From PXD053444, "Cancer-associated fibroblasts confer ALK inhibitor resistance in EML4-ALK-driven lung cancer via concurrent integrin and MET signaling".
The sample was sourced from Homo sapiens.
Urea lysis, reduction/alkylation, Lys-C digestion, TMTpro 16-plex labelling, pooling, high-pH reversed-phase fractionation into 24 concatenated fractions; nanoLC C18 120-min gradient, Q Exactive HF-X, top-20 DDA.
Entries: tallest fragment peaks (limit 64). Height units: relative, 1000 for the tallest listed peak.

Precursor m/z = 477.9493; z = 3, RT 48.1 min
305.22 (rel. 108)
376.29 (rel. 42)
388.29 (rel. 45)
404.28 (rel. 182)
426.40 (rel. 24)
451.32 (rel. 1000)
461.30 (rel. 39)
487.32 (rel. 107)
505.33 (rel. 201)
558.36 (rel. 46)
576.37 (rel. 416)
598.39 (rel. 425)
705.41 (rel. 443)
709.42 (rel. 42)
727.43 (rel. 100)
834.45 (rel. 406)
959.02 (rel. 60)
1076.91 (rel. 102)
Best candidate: (+304.21)-VTAEEFK(+304.21)
Reliability: 99%
Modifications: a TMTpro tag on the N-terminus and a TMTpro tag on K7 | Precursor mass error: -0.4 ppm | Matched intensity: 93% | Backbone bonds with an ion: 6 of 6 | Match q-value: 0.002 | Measured neutral mass: 1430.826 Da
Fragment assignments: y1 +K(+304.21) = 451.32 | y2 +F = 598.39 | y3 +E = 727.43 | b1 +(+304.21)-V = 404.28 | b2 +T = 505.33 | b3 +A = 576.37 | b4 +E = 705.41 | b5 +E = 834.45 | y3-H2O = 709.42 | b2-H2O = 487.32 | b3-H2O = 558.36 | a1 = 376.29 | tag ion = 305.22